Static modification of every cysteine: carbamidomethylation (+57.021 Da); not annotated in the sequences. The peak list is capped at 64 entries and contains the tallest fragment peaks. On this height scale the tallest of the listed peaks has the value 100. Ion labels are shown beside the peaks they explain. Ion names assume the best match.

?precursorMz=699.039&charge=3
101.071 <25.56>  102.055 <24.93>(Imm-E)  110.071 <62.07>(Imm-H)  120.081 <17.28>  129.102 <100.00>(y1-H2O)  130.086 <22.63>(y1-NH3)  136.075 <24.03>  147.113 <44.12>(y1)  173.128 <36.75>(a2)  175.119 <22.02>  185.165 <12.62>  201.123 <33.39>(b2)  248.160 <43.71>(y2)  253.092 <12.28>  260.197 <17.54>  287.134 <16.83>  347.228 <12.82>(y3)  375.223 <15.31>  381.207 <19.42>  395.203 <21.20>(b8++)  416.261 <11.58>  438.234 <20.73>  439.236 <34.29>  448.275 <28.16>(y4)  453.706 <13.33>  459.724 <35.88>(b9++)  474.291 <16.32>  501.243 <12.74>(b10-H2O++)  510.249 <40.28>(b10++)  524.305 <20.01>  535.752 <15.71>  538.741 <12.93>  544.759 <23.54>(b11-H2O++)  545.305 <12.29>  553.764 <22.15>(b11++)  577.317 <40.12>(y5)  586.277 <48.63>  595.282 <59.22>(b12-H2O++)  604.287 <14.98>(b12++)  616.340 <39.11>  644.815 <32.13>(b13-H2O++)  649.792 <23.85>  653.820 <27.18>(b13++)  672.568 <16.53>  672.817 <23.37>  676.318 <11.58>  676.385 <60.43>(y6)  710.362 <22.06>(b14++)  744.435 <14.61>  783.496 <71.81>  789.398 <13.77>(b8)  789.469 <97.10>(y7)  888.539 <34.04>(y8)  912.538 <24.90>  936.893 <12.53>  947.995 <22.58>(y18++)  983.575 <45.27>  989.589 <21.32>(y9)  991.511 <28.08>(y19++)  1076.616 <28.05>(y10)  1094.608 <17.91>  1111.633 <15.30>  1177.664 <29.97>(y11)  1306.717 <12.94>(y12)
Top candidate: LSGGHSLHETSTVLVETVTK
Match confidence: 0.99
Other candidates: none
Modified residues: none
Elemental formula: C90H151N25O32
Calculated monoisotopic mass: 2094.0957 Da
Cleavages seen: 14 of 19
Species: Homo sapiens
Precursor neutral mass: 2094.095 Da
Order taken from the database: G3-H8

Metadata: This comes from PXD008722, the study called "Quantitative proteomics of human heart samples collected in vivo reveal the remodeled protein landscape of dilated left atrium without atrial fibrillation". The origin of the sample is Homo sapiens. Experimental condition: material: right atrium biopsy; clinical group: mitral valve regurgitation; fraction: 11. Protease for the digest: trypsin. The peptide ions were fragmented by HCD; the mass spectrometer was Q Exactive.